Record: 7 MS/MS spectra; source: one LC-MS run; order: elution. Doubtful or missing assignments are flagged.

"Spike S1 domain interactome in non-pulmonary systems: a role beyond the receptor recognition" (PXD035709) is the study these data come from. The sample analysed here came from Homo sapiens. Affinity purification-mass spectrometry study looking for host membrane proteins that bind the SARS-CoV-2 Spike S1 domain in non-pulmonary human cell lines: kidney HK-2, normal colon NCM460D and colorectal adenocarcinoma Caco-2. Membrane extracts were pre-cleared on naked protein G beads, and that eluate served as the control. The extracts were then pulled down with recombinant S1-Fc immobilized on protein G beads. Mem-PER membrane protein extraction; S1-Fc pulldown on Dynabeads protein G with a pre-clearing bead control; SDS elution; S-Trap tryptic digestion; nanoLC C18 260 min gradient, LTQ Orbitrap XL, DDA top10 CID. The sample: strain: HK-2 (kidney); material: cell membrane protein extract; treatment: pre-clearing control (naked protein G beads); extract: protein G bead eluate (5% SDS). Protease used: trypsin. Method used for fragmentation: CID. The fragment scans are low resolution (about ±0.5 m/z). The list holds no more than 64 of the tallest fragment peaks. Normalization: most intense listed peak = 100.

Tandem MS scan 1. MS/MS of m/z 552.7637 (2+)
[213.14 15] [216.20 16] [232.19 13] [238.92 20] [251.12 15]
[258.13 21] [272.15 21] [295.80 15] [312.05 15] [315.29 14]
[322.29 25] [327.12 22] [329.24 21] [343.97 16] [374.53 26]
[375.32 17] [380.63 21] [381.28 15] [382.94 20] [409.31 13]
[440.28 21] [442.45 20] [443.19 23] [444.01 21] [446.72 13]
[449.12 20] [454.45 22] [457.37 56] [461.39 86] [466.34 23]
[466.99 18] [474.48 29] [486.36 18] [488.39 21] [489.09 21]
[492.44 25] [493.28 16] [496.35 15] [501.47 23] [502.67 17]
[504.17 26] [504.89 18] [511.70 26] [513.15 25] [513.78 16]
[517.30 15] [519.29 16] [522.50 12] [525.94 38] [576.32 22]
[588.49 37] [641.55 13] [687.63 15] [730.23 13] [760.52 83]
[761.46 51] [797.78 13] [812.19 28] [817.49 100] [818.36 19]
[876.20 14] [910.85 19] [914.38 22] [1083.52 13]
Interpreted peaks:
* 409.31 = y8++
* 457.37 = y9-H2O++
* 461.39 = y4+
* 466.34 = y9++
* 576.32 = y5+
* 760.52 = y7+
* 761.46 = y7+ 13C
* 817.49 = y8+
* 818.36 = y8+ 13C
Call: ATNGPSDSQAR with an M+1 precursor
Conf.: 0.98
Also possible: none in contention
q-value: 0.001 | Protein's organism: Homo sapiens | Measured neutral mass: 1103.513 Da (M+1 peak) | Order taken from the database: A1-T2, P5-S6, S8-R11

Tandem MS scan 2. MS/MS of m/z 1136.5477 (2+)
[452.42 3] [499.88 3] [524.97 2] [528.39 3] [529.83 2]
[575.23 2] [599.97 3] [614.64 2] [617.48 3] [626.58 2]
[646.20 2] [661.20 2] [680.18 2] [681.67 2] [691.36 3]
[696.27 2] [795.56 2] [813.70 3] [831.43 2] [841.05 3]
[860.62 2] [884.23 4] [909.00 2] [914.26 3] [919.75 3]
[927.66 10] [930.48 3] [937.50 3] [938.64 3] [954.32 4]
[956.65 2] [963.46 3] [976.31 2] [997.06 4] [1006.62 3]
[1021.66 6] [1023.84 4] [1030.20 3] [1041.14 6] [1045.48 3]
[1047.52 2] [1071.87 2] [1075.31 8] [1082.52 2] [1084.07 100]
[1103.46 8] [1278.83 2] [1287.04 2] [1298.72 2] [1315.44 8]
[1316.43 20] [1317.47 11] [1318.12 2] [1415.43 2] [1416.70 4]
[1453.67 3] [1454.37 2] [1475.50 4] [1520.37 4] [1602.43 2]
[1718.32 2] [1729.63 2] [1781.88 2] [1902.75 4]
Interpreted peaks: nothing assigned
Call: no reliable match
Measured neutral mass: 2271.081 Da

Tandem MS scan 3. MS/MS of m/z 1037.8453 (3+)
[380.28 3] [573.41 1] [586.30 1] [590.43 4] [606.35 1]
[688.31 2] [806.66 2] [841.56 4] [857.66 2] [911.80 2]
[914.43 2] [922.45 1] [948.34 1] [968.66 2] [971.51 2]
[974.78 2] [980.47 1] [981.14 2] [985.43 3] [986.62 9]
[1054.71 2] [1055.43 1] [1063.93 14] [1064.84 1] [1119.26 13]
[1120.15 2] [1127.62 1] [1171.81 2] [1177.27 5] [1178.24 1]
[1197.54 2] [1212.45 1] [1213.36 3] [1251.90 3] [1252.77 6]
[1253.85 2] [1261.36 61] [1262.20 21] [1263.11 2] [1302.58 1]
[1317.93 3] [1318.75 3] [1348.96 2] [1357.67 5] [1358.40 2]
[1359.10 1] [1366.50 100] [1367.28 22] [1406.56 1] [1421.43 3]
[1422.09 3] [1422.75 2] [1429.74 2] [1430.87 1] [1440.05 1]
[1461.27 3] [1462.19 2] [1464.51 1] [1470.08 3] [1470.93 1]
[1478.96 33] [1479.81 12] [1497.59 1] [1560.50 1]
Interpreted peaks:
* 380.28 = b4+
* 590.43 = b6+
* 688.31 = y6+
* 841.56 = y23+++
* 857.66 = b9+
* 911.80 = y25+++
* 986.62 = b10+
* 1063.93 = y19++
* 1119.26 = y20-H2O++
* 1171.81 = y10+
* 1252.77 = y23-H2O++
* 1261.36 = y23++
* 1366.50 = b26++
* 1478.96 = y27++
Call: GPPQPLPAVQ[+0.9840]PSGPINMEETRPEGSYFSK
Conf.: 0.35
Also possible: GPPQPLPAVQPSGPINMEETRPEGSYFSK with an M+1 precursor, probability 0.35; GPPQPLPAVQPSGPIN[+0.9840]MEETRPEGSYFSK, probability 0.25
Protein's organism: Homo sapiens | Measured neutral mass: 3110.514 Da

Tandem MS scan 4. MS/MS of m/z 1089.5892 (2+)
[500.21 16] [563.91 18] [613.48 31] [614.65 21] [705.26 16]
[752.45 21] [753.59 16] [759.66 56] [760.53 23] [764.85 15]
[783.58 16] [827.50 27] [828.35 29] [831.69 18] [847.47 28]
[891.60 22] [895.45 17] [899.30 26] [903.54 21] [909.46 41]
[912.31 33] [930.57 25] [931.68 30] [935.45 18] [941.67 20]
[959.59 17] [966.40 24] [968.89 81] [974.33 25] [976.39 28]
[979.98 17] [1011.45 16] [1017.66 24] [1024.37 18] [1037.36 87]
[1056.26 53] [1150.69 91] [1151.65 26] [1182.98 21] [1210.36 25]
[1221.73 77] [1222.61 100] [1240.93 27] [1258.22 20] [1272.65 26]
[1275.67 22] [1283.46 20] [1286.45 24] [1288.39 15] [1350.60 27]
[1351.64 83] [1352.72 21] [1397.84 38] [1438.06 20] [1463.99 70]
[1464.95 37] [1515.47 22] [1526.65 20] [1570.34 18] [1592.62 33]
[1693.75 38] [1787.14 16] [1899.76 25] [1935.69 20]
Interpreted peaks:
* 827.50 = b7+
* 847.47 = y14++
* 909.46 = y7+
* 912.31 = y15++
* 968.89 = y16++
* 1037.36 = y8+
* 1150.69 = y9+
* 1151.65 = y9+ 13C
* 1221.73 = y10+
* 1350.60 = y11+
* 1397.84 = b12+
* 1463.99 = y12+
* 1464.95 = y12+ 13C
* 1526.65 = b13+
* 1592.62 = y13+
* 1693.75 = y14+
Call: LQLETEIEALKEELLFMK with an M+1 precursor
Conf.: 0.85
Also possible: LQ[+0.9840]LETEIEALKEELLFMK, probability 0.05
Protein's organism: Homo sapiens | Measured neutral mass: 2177.164 Da (M+1 peak) | Order taken from the database: L1-Q2, L14-K18

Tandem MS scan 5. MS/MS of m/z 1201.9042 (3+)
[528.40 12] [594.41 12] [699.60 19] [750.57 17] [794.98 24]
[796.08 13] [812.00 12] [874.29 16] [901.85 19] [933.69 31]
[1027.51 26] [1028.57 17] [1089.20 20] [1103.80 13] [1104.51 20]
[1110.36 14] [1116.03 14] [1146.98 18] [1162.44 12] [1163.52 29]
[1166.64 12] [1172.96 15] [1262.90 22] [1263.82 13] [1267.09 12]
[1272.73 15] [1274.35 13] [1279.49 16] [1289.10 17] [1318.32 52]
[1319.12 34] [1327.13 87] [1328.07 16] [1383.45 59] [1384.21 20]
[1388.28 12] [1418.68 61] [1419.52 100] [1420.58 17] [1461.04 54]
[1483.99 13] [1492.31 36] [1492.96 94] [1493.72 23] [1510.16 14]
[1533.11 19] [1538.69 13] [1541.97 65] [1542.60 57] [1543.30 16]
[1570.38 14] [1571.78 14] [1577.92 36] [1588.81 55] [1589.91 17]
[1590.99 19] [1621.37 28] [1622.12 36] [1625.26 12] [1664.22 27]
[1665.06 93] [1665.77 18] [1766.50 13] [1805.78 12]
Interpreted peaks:
* 699.60 = y6+
* 794.98 = y14++
* 1027.51 = y9+
* 1028.57 = y9+ 13C
* 1110.36 = y30+++
* 1162.44 = y20++
* 1262.90 = y22++
* 1289.10 = b23++
* 1327.13 = y23++
* 1383.45 = y24++
* 1418.68 = y12+
* 1419.52 = y25++
* 1492.96 = y26++
* 1541.97 = y27++
* 1571.78 = y14-NH3+
* 1577.92 = y28++
* 1588.81 = y14+
* 1589.91 = y14+ 13C
* 1621.37 = y29++
* 1625.26 = b29++
* 1665.06 = y30++
Call: FQSSAVM[+15.9949]ALQ[+0.9840]EAC[+57.0215]EAYLVGLFEDTNLC[+57.0215]AIHAK
Conf.: 0.65
Also possible: none in contention
Measured neutral mass: 3602.691 Da

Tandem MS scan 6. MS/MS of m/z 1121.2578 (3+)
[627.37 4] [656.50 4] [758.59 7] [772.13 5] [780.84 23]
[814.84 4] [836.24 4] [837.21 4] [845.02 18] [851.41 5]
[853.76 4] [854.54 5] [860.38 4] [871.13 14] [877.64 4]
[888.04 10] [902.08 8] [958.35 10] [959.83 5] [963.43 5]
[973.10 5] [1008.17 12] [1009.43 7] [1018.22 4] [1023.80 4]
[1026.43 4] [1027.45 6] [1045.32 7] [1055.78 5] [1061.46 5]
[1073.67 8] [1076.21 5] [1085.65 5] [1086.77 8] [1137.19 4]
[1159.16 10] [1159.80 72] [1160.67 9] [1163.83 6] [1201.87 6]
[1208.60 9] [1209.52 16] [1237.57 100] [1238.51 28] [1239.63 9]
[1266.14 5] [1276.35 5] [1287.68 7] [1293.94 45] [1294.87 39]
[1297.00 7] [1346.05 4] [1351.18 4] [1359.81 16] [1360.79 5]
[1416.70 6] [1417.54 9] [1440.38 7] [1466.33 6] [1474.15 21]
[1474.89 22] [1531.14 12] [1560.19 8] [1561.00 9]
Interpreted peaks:
* 780.84 = b15++
* 877.64 = y7+
* 1008.17 = y17++
* 1159.80 = y20++
* 1209.52 = y21++
* 1237.57 = y22++
* 1293.94 = y23++
* 1359.81 = y24++
* 1474.15 = y26++
* 1531.14 = y27++
* 1561.00 = y13+
Call: TSLLDNMIGVGDMVLLEPLNEETFINN[+0.9840]LKK
Conf.: 0.40
Also possible: TSLLDNMIGVGDMVLLEPLNEETFIN[+0.9840]NLKK, probability 0.40; TSLLDNMIGVGDMVLLEPLN[+0.9840]EETFINNLKK, probability 0.10
Protein's organism: Homo sapiens | Measured neutral mass: 3360.752 Da

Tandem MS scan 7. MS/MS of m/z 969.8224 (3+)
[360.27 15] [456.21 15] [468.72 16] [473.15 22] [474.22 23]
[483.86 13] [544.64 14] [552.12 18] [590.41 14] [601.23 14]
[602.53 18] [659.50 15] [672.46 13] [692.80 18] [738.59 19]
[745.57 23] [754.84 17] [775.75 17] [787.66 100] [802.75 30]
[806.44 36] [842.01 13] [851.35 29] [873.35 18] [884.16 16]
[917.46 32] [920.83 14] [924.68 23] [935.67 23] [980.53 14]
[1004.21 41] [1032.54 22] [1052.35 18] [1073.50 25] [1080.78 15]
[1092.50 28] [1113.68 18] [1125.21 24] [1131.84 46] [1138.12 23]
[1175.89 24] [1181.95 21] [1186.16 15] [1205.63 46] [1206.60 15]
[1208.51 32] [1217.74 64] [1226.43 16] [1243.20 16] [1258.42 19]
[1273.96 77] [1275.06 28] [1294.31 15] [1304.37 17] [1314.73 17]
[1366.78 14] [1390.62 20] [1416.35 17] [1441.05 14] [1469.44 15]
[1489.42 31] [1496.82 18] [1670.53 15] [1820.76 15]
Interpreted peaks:
* 360.27 = y3+
* 456.21 = y4-NH3+
* 473.15 = y4+
* 601.23 = y6+
* 672.46 = y7+
* 745.57 = b14++
* 787.66 = y8+
* 851.35 = y17++
* 1004.21 = b19++
* 1092.50 = b10+
* 1181.95 = b23++
* 1205.63 = b11+
* 1206.60 = b11+ 13C
* 1208.51 = b24-H2O++
* 1217.74 = b24++
* 1273.96 = b25++
* 1304.37 = y25++
* 1366.78 = b27++
Call: VAEFFQGVDVIVNASSVEDIDAGAIGQR with an M+1 precursor
Conf.: 0.75
Also possible: none in contention
Measured neutral mass: 2906.445 Da (M+1 peak)